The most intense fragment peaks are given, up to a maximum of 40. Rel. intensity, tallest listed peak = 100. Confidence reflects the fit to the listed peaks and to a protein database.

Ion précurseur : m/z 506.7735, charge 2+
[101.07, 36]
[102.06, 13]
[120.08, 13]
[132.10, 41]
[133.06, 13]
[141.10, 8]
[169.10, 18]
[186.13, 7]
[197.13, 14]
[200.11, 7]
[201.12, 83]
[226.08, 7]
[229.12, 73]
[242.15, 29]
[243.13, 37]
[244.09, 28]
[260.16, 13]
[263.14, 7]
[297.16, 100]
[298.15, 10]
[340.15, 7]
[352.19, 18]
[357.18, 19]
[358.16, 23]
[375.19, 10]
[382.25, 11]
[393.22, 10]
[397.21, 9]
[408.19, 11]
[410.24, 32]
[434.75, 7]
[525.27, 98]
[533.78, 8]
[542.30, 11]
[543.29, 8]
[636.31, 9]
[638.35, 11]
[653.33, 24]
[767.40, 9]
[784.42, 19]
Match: VEPAQLDQL 99%
Mods: none
Theoretical neutral mass: 1011.5237 Da
Mass error: +8.7 ppm
Share of listed intensity explained: 81%
Backbone bonds with an ion: 6 of 8
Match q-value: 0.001
Source protein: Pyruvate, phosphate dikinase (SAMN02745219_00017, A0A1M6A5N3)
Residues: 368-376
Precursor neutral mass: 1011.532 Da
Peptide ends: one end was not made by the enzyme
Residues the ladder does not order: V1-E2, P3-A4
Explained peaks: 101.07 [imm(Q)] | 102.06 [imm(E)] | 132.10 [y1] | 141.10 [int(PA-28)] | 169.10 [int(PA)] | 200.11 [int(AQ)] | 201.12 [a2] | 229.12 [b2] | 242.15 [y2-18] | 243.13 [y2-17] | 244.09 [int(DQ)] | 260.16 [y2] | 297.16 [int(PAQ)] | 357.18 [y3-18] | 358.16 [y3-17] | 375.19 [y3] | 397.21 [b4] | 410.24 [int(PAQL)] | 525.27 [b5] | 638.35 [b6] | 653.33 [int(PAQLDQ)] | 767.40 [y7-17] | 784.42 [y7]

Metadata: The specimen is from Desulfofundulus sp. TPOSR. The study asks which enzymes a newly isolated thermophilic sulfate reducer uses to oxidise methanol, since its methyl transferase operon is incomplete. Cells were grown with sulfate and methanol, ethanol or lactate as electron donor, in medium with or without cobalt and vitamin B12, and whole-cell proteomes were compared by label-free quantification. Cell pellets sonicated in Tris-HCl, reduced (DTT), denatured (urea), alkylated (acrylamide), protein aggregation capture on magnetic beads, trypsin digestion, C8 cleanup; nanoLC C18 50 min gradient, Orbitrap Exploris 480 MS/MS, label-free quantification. Sample details: strain: TPOSR (DSM 110707); genome: GCF_011393055.1; material: cells; time: mid-exponential phase. Digestion of the proteins employed trypsin. The fragmentation method was HCD, and the measurements were made on Orbitrap Exploris 480.